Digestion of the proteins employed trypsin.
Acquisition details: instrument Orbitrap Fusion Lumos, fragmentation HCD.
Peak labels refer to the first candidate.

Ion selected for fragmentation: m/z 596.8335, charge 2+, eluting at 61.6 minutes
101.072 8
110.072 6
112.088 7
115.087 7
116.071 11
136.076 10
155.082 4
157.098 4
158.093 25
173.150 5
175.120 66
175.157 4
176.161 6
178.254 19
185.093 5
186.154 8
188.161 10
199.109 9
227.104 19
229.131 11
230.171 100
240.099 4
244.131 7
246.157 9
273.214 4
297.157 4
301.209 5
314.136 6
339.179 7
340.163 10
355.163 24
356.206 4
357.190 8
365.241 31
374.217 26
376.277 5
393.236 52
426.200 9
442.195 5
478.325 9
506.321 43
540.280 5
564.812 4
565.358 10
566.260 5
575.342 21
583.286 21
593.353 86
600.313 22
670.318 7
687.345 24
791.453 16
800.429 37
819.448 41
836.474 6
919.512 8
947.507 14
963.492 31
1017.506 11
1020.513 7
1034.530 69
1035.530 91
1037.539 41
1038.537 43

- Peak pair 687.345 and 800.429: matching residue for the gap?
  Gap: 113.084 | Match: leucine or isoleucine (L/I) | Residue mass: 113.084

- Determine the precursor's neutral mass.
  1191.652 Da = 2 × (m/z − 1.00728).

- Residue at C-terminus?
  The residue is arginine (R).

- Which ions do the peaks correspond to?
  101.072 (imm. Q); 112.088 (imm. R-NH3); 136.076 (imm. Y); 157.098 (internal-SP-CO); 158.093 (y1-NH3); 175.120 (y1); 185.093 (internal-SP); 199.109 (internal-PE-CO); 227.104 (internal-PE); 229.131 (y2-NH3); 230.171 (cleaved tag); 246.157 (y2); 314.136 (internal-SPE); 355.163 (internal-PEQ); 356.206 (y3-H2O); 357.190 (y3-NH3); 365.241 (a1); 374.217 (y3); 393.236 (b1); 426.200 (internal-PEQA); 442.195 (internal-SPEQ); 478.325 (a2); 506.321 (b2); 565.358 (a3); 575.342 (b3-H2O); 583.286 (y5-NH3); 593.353 (b3); 600.313 (y5); 670.318 (y6-NH3); 687.345 (y6); 791.453 (a5); 800.429 (y7); 819.448 (b5); 919.512 (a6); 947.507 (b6)

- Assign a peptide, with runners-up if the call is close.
  (+229.16)-YLSPEQAR
Confidence in the match: 99%
Runners-up: none in contention

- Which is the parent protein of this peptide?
  non-specific serine/threonine protein kinase (Dhaf_3844, B8FS72), residues 174 to 181.